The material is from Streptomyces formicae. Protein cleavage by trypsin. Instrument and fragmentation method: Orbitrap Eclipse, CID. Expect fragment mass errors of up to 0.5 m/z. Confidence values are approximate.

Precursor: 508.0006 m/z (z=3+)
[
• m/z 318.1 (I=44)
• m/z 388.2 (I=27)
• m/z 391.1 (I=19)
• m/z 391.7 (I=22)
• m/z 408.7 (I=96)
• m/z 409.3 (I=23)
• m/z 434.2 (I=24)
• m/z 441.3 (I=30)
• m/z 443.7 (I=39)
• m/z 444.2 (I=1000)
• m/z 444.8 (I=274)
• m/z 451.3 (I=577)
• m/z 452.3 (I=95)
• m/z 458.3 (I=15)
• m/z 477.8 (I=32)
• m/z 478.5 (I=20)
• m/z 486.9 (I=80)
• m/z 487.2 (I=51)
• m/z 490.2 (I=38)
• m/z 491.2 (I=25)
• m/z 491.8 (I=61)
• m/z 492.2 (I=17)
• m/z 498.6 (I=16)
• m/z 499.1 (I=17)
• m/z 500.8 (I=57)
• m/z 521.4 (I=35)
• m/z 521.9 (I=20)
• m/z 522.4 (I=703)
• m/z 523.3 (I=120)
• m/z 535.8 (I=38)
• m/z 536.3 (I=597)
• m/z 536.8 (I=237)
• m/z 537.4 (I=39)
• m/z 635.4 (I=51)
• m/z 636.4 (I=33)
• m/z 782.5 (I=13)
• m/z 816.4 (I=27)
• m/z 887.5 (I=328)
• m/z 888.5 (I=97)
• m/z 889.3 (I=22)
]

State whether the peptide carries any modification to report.
Yep: a TMTpro tag on the N-terminus and a TMTpro tag on K9.

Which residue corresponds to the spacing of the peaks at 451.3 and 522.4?
Between the peaks lies a gap of 71.1, matching alanine (A), for which the residue mass is 71.0.

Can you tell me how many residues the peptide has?
Residue count: 9.

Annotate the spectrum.
- y1 +K[TMTpro], 451.3
- y2 +A, 522.4
- y3 +I, 635.4
- b5, 816.4
- b5 2+, 408.7
- b6 +A, 887.5
- b6 2+, 444.2
- b7 2+ +I, 500.8
- b8 2+ +A, 536.3
- b7-H2O 2+, 491.8
- y1 M+1, 452.3
- y2 M+1, 523.3
- b6 M+1, 888.5

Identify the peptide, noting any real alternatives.
1. [TMTpro]-LVLADAIAK[TMTpro]	99%

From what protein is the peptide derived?
Probable cytosol aminopeptidase (pepA, A0A291Q6F0), residues 364 to 372.

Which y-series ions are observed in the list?
y1, y2 and y3.

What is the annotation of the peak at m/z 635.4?
The peak at m/z 635.4 comes from y3, that is, the last 3 residues (IAK), charge 1+.